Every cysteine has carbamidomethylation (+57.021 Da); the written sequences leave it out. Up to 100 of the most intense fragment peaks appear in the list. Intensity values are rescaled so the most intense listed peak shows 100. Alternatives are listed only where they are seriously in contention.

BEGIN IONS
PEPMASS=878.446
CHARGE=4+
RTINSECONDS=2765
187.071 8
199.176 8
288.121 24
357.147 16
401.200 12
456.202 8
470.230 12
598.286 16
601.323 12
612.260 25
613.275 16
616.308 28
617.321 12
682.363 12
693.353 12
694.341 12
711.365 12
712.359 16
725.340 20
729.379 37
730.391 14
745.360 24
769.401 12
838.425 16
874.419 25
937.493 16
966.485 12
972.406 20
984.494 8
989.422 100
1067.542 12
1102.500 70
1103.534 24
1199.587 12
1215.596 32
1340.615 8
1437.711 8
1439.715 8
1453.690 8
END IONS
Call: ISTLDAQPASPSGDILVMVTGELLIDEEQNAQR
Conf.: 90%
Runners-up: none
Chemical formula: C149H248N40O55S
Theoretical neutral mass: 3509.7559 Da
Bonds covered: 10 of 32
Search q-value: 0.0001
Residues whose order the peaks leave open: I1-A6, P8-S10, P11-D14, L16-L23, D26-E27, Q29-R33
Peak assignments:
DA internal: 187.07
TLDA internal: 401.20
b6: 601.32
y5: 616.31
b7-H2O: 711.37
b7-NH3: 712.36
b7: 729.38
y6: 745.36
b10-H2O: 966.49
y8-NH3: 972.41
b10: 984.49
y8: 989.42
y9: 1102.50
y10: 1215.60
b14: 1340.62
y12-H2O: 1439.72
b15: 1453.69

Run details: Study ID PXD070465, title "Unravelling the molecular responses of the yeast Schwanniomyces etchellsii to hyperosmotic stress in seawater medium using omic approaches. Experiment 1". Conditions of this sample: organism: Schwanniomyces etchellsii; strain: CECT 11406; material: yeast cells. The peptides result from digestion with trypsin. Note that the instrument was TripleTOF 6600+.